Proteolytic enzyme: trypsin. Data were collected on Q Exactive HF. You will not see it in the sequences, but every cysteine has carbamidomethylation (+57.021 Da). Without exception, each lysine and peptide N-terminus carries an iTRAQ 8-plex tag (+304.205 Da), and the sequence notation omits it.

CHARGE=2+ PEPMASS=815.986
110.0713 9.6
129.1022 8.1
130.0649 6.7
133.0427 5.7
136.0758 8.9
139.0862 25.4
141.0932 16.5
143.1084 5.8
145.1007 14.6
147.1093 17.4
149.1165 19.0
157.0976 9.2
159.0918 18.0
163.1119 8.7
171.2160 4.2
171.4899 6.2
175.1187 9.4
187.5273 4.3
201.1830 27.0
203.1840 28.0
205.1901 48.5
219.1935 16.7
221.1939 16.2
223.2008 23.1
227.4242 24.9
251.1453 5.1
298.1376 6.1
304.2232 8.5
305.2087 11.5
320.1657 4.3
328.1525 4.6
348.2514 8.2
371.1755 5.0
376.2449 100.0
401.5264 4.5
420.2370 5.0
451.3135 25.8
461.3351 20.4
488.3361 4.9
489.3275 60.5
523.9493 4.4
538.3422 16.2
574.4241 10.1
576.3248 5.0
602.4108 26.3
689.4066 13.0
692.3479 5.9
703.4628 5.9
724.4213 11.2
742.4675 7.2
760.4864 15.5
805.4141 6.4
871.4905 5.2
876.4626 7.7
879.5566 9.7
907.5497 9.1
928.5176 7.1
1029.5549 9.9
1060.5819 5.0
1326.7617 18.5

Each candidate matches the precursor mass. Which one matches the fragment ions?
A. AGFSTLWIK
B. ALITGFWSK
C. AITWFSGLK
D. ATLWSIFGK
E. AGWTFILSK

B
Matched fragment ions of the b and y series: 2 for A, 12 for B, 3 for C, 2 for D and 3 for E.

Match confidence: 99%
Ions assigned: 159.0918 is imm W, 305.2087 is whole tag, 348.2514 is a1, 376.2449 is b1, 451.3135 is y1, 461.3351 is a2, 489.3275 is b2, 538.3422 is y2, 574.4241 is a3, 602.4108 is b3, 703.4628 is b4, 724.4213 is y3, 742.4675 is b5-H2O, 760.4864 is b5, 871.4905 is y4, 879.5566 is a6, 907.5497 is b6, 928.5176 is y5, 1029.5549 is y6